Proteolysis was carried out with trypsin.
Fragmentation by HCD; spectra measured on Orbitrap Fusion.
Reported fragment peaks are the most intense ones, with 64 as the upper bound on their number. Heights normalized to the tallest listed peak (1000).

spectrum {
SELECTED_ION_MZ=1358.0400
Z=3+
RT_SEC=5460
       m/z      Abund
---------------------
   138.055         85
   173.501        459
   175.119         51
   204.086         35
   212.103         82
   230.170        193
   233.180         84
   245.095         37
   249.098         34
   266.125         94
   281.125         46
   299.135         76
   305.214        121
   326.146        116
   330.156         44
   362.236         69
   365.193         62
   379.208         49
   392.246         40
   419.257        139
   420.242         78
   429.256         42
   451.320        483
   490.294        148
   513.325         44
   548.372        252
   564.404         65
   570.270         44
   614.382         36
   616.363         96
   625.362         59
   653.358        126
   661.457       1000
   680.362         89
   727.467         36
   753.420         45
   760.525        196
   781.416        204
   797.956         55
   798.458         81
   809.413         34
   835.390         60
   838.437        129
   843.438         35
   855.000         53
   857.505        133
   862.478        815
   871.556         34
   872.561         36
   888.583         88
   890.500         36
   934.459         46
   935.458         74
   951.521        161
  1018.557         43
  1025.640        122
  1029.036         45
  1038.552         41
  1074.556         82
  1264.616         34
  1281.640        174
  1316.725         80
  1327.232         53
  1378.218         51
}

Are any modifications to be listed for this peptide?
Yes, this peptide has a TMTpro tag on the N-terminus and a TMTpro tag on K31.

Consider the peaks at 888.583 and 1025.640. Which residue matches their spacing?
The gap comes to 137.057. The residue that fits is histidine (H), residue mass 137.059.

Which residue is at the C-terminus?
Lysine (K)

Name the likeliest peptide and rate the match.
[+304.2071]-GQYQGLSQDPNSLSNLDQDLPNNMIHQVPIK[+304.2071]
Match probability: 99%

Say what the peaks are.
451.32 → y_1
564.40 → y_2
661.46 → y_3
760.53 → y_4
888.58 → y_5
1025.64 → y_6
513.33 → y_6^2
797.96 → y_11^2
362.24 → b_1
490.29 → b_2
653.36 → b_3
781.42 → b_4
838.44 → b_5
951.52 → b_6
1038.55 → b_7
1281.64 → b_9
871.56 → y_5-17
1264.62 → b_9-17
625.36 → a_3
753.42 → a_4
212.10 → int. PN
266.13 → int. HQ
281.13 → int. PNS-18
299.14 → int. PNS
326.15 → int. PNN
365.19 → int. HQV
379.21 → int. IHQ
570.27 → int. PNNMI
305.21 → cleaved tag
798.46 → y_11^2 isotope
872.56 → y_5-17 isotope

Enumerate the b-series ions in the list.
b1, b2, b3, b4, b5, b6, b7 and b9.